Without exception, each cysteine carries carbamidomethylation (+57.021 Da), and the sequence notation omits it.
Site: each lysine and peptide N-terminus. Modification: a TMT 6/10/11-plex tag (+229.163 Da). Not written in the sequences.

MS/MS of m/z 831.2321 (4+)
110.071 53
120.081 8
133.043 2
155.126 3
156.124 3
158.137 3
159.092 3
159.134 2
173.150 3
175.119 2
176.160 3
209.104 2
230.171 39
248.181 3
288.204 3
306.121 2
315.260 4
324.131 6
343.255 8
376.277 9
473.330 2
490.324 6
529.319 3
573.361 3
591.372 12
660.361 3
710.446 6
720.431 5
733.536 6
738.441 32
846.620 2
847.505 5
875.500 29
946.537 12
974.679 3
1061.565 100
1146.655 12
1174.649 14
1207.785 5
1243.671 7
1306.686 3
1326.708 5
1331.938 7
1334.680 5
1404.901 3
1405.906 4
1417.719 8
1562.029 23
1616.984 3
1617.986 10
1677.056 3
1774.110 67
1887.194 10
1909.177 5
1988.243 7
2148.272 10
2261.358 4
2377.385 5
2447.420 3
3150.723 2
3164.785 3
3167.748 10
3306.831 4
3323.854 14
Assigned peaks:
mz,ion
1061.565,b7
1774.110,y9
110.071,imm(H)
230.171,whole tag
738.441,b4
875.500,b5
1562.029,y7
1174.649,b8
946.537,b6
1146.655,a8
591.372,b3
1887.194,y10
2148.272,y12
376.277,y1
343.255,b1
1417.719,b10-H2O
120.081,imm(F)
1331.938,y5
1988.243,y11
324.131,internal-HAD
710.446,a4
490.324,b2
733.536,y2
720.431,b4-H2O
1334.680,b9
847.505,a5
315.260,a1
2261.358,y13
1306.686,a9
573.361,b3-H2O
1677.056,y8
974.679,y4
2447.420,y15
846.620,y3
209.104,internal-HA
133.043,imm(C(cam))
Call: LFTFHADICTLPDTEKQIKK, probability 0.99
Chemical formula: C141[13C]16H253N31[15N]4O40S; Monoisotopic mass: 3320.8978 Da; Matched intensity: 82%; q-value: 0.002; Taxon: Bos taurus; Precursor neutral mass: 3320.899 Da

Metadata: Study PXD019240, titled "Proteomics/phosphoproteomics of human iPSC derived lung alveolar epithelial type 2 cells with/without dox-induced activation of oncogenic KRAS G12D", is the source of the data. This one is from Homo sapiens. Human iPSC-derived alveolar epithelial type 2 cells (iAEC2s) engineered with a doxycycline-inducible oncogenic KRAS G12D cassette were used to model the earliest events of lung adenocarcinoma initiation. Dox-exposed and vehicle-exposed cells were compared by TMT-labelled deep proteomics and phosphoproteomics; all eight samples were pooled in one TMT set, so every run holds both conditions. Sample conditions: strain: iPSC line with NKX2-1 GFP and SFTPC tdTomato reporters; material: iPSC-derived alveolar epithelial type 2 cells; genotype: doxycycline-inducible KRAS G12D in AAVS1; extract: whole proteome; tmt mix: doxycycline vs vehicle. Cleavage enzyme: trypsin. What were the spectra measured on? Q Exactive HF-X. Fragment m/z values are singly charged equivalents where a charge could be assigned, and as recorded otherwise.